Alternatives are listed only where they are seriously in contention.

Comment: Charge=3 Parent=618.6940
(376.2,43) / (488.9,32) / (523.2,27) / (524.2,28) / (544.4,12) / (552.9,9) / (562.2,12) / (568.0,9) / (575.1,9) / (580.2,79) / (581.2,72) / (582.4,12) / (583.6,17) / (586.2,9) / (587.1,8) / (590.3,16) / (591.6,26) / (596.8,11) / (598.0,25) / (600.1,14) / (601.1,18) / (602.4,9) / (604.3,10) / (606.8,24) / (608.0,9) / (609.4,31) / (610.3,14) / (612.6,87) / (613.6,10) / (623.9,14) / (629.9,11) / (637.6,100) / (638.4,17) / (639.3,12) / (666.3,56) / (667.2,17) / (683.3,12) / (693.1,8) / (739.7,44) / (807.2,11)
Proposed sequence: [TMT6plex]-GYHYIIANLGFK[TMT6plex]
Posterior probability: 0.99
Formula: C84[13C]8H138N18[15N]2O20 | Monoisotopic mass: 1853.0605 Da | Precursor mass error: -0.2 ppm | Cleavages seen: 6 of 11 | Order taken from the database: G1-Y4, N8-L9
Labelled peaks: 376.2 -> y1 | 488.9 -> b6(2+) | 523.2 -> y2 | 524.2 -> b7(2+) | 552.9 -> y8(2+) | 562.2 -> y3-H2O | 580.2 -> y3 | 612.6 -> precursor-H2O(3+) | 637.6 -> b9(2+) | 666.3 -> b10(2+) | 739.7 -> b11(2+) | 807.2 -> y5

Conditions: The biological source of the sample is Mus musculus. Digestion of the proteins employed trypsin. MS2 fragmentation method: CID. Fragment m/z values are accurate only to about 0.5.